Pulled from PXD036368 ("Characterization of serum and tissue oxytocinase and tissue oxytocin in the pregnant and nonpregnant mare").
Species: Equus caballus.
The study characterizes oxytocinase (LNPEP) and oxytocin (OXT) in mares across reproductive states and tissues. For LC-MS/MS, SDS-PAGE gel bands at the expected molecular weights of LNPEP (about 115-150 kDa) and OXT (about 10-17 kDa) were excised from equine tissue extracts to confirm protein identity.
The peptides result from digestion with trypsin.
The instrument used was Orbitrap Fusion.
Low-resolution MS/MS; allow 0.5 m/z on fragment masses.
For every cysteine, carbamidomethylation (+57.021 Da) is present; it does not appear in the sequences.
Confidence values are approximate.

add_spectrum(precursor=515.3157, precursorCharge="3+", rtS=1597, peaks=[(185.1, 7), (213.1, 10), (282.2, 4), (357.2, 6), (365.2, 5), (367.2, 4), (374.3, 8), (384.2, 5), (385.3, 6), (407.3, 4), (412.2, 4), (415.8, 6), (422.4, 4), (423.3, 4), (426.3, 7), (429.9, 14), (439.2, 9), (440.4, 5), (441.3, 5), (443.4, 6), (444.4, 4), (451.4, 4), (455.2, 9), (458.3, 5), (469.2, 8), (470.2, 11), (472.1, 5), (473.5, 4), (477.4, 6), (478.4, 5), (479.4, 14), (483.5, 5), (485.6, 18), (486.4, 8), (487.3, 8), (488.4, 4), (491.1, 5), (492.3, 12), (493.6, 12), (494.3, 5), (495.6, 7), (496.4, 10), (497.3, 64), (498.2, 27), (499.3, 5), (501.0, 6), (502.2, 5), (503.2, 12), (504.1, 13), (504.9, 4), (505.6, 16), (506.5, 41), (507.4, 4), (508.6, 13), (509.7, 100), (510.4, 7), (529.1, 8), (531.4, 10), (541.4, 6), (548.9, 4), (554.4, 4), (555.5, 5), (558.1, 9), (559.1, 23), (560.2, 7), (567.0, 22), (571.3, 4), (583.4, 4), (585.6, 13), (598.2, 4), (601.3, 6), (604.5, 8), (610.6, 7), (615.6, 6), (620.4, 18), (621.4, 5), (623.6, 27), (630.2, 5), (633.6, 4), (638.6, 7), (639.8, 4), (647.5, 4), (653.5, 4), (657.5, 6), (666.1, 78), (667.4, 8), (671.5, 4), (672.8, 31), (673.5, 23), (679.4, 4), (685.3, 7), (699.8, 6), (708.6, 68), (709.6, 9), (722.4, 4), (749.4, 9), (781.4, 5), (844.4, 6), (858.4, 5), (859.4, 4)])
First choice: KAVLAALKEQGLFR (confidence 0.99)
Formula: C71H122N20O18
Theoretical neutral mass: 1542.9246 Da
Error: +0.4 ppm
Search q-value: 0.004
From protein: Valine--tRNA ligase (VARS1, F6UXK2)
Protein positions: 639-652
Protein's organism: Equus caballus
Observed mass: 1542.925 Da
Order not fixed by the main ion series: G11-R14
Peak assignments: 439.2 -> y7(2+) | 492.3 -> y4 | 509.7 -> parent-H2O(3+) | 531.4 -> y9(2+) | 554.4 -> b6 | 567.0 -> y10(2+) | 620.4 -> y5 | 621.4 -> y5 M+1 | 623.6 -> y11(2+) | 667.4 -> b7 | 672.8 -> y12(2+) | 708.6 -> y13(2+) | 749.4 -> y6